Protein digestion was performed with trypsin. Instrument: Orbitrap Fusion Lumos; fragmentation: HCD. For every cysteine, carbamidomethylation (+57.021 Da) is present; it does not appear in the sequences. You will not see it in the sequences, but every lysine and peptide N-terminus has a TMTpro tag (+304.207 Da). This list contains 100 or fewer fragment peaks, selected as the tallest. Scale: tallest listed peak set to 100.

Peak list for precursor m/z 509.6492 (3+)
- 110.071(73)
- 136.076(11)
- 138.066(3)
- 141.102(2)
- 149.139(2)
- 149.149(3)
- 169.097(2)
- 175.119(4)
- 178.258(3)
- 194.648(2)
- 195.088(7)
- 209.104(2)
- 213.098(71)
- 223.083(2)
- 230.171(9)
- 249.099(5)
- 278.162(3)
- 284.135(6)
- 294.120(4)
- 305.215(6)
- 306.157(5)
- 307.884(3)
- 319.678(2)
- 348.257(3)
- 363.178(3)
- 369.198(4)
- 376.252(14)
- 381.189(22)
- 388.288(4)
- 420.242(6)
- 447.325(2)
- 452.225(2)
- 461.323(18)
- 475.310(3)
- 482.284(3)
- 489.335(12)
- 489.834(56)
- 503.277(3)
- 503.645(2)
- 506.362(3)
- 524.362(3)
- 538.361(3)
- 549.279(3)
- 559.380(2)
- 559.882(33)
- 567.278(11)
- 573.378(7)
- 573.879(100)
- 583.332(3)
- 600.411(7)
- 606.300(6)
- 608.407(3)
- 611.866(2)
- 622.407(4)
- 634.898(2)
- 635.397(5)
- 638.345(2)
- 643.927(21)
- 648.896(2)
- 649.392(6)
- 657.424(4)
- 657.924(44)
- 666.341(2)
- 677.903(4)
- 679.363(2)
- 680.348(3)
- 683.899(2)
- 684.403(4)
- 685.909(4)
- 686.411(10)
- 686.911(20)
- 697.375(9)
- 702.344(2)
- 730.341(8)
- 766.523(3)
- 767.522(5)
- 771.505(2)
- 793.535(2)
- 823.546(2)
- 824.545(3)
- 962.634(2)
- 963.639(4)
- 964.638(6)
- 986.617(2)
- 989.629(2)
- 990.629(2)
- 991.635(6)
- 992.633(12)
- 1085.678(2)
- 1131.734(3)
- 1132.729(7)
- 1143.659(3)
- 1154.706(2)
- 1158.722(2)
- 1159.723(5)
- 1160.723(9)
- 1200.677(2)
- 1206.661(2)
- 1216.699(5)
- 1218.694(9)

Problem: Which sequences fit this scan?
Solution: ALKGPAPAHG (confidence 0.99)

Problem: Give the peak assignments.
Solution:
imm H	110.07
internal-PA-CO	141.10
internal-PA	169.10
y(2)-H2O	195.09
internal-AH	209.10
y(2)	213.10
y(3)	284.14
tag ion	305.22
internal-PAH	306.16
a(1)	348.26
y(4)-H2O	363.18
b(1)	376.25
y(4)	381.19
y(5)	452.23
b(3)^2+	461.32
b(2)	489.34
b(4)^2+	489.83
parent-H2O^3+	503.65
b(5)^2+	538.36
y(6)	549.28
b(6)^2+	573.88
y(7)	606.30
b(7)^2+	622.41
b(8)^2+	657.92

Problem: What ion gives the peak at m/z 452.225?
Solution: The identity of the m/z 452.225 peak is y(5): the last 5 residues (APAHG), charge 1+.

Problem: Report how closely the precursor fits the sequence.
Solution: Theoretical m/z 509.6481; mass error +2.1 ppm.

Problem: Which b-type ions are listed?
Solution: b1, b2, b3, b4, b5, b6, b7 and b8.